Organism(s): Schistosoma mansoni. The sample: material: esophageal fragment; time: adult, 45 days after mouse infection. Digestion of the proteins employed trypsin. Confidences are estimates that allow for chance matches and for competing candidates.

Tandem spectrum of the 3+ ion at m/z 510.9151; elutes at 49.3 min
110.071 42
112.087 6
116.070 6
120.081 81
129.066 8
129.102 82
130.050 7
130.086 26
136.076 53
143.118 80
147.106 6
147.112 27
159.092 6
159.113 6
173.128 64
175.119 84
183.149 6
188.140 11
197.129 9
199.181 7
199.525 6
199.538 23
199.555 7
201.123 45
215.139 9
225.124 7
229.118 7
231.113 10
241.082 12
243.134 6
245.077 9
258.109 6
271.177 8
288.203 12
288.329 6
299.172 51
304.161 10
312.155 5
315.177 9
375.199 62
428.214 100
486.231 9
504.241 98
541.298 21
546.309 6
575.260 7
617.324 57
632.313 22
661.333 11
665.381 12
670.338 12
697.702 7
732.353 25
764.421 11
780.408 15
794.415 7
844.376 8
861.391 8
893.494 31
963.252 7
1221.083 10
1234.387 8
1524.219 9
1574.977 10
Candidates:
1. (+57.02)-IQELEEDLEAER (75%)
Precursor neutral mass: 1529.723 Da
Assigned peaks:
R-NH3 immonium	112.087
a1	143.118
y1	175.119
int(DL-CO)	201.123
int(EL-CO)	215.139
int(EL-H2O)	225.124
int(DL)	229.118
int(EL)	243.134
int(ED)	245.077
int(QE)	258.109
a2	271.177
b2	299.172
y2	304.161
y3	375.199
b3	428.214
y4-H2O	486.231
y4	504.241
b4	541.298
y5	617.324
b5	670.338
y6	732.353
y7-NH3	844.376
y7	861.391